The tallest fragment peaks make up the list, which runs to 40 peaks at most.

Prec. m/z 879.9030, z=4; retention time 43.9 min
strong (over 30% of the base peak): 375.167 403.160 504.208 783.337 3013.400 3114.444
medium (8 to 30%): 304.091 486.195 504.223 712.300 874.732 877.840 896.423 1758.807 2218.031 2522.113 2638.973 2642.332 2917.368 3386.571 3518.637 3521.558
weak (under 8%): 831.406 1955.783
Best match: MGDVTPASDLHHPFHLHGYDFFVIAM(ox)DQFR (tentative, 60%) or something unlisted (tentative, 40%)
Matched peaks: 712.300 y5; 783.337 y6; 896.423 y7; 3013.400 y25; 3114.444 y26; 304.091 b3; 403.160 b4; 504.208 b5; 2522.113 b22; 486.195 b5-H2O; 375.167 a4; 1758.807 p^2+

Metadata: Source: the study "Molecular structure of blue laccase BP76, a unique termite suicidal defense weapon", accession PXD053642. The biological source of the sample is Neocapritermes taracua. Recorded for this sample: material: purified blue laccase BP76 protein; extract: LysC and trypsin digest. The digesting enzyme was trypsin. The instrument in this experiment was timsTOF SCP.